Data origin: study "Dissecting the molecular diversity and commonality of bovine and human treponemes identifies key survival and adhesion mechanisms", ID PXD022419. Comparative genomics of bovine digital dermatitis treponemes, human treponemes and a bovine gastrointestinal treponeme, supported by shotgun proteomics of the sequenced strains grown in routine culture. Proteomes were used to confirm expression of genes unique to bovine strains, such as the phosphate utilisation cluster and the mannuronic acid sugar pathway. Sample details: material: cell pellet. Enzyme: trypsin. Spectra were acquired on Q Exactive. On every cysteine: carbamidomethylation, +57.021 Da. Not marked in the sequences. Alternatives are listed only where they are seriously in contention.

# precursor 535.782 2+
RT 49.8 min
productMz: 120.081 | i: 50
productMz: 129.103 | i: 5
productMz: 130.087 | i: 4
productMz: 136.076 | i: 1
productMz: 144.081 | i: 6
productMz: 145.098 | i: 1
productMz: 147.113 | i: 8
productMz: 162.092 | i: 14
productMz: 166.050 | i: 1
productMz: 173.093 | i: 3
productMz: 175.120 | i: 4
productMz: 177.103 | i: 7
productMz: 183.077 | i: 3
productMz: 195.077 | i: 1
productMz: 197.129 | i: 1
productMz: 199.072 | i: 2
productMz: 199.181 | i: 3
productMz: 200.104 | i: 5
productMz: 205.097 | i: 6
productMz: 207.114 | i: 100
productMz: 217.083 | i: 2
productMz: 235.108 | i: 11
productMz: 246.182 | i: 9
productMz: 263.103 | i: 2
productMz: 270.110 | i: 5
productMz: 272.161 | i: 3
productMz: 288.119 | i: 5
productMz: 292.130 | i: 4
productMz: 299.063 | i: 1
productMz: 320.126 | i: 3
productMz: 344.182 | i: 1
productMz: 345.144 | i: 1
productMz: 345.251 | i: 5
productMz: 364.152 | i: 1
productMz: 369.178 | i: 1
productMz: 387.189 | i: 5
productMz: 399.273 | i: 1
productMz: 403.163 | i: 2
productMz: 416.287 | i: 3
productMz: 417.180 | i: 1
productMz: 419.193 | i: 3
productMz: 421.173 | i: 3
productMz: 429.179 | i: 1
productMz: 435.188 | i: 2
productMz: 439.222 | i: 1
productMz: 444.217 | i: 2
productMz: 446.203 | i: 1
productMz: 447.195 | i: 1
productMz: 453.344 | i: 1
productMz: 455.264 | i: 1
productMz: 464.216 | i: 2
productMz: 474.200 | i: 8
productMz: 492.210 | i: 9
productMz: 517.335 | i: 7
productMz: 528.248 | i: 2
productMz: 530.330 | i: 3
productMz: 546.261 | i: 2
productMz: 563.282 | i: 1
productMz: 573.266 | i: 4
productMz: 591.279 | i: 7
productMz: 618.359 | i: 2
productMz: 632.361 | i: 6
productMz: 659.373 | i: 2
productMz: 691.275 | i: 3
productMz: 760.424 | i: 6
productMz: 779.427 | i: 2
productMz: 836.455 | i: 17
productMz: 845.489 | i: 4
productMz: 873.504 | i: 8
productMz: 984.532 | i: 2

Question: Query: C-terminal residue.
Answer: K, lysine.

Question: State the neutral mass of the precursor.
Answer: Evaluating 2 × (m/z − 1.00728) gives 1069.549 Da.

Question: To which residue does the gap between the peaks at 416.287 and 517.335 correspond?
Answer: Delta = 101.048; match: threonine (T) (residue mass 101.048).

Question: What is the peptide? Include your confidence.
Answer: SFGFDTAVVK
Estimated confidence: 99%

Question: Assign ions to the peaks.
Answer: 207.114 (a2) | 120.081 (imm(F)) | 836.455 (y8) | 235.108 (b2) | 246.182 (y2) | 147.113 (y1) | 177.103 (int FG-CO) | 517.335 (y5) | 632.361 (y6) | 205.097 (int FG) | 345.251 (y3) | 129.103 (y1-H2O) | 387.189 (int DTAV) | 270.110 (int DTA-H2O) | 288.119 (int DTA) | 292.130 (b3) | 130.087 (y1-NH3) | 416.287 (y4) | 272.161 (int TAV) | 320.126 (int GFD) | 421.173 (int GFDT) | 173.093 (int TA) | 779.427 (y7) | 435.188 (int FDTA) | 217.083 (int DT) | 263.103 (int FD) | 199.072 (int DT-H2O) | 364.152 (int FDT) | 145.098 (int TA-CO)